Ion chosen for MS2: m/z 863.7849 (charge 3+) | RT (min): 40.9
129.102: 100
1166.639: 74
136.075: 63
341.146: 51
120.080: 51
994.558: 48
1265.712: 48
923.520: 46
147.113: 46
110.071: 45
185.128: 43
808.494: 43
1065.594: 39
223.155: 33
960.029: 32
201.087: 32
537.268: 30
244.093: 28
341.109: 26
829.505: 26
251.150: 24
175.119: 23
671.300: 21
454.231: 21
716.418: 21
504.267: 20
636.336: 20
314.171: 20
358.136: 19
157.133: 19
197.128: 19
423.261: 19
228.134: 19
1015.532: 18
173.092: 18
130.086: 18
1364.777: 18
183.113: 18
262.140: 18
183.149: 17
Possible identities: {"LAENDQPAGDLTVVTAADGKTVYLK": "99%"}
PTMs: none
Chemical formula: C113H185N29O40
Theoretical neutral mass: 2588.3334 Da
Precursor error: -0.2 ppm
Bonds covered: 12 of 24
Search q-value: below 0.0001
Observed mass: 2588.333 Da
Fragment matches: 129.102 y1-H2O, 1166.639 y11, 136.075 imm(Y), 341.146 int DQP, 994.558 y9, 1265.712 y12, 923.520 y8, 147.113 y1, 185.128 b2, 808.494 y7, 1065.594 y10, 960.029 y19²⁺, 201.087 int AE, 244.093 int EN, 671.300 b6, 454.231 int PAGDL, 314.171 b3, 358.136 int NDQ, 157.133 a2, 423.261 y3, 173.092 int TA, 130.086 y1-NH3, 1364.777 y13

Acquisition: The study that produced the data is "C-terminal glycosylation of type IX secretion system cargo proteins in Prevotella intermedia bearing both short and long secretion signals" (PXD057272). Biological source: Prevotella intermedia ATCC 25611 = DSM 20706. Recorded for this sample: strain: ATCC 25611; medium: brain-heart infusion and tryptic soy broth with hemin, vitamin K and cysteine; time: 24 h growth. enzyme=trypsin. MS used: Orbitrap Fusion Lumos.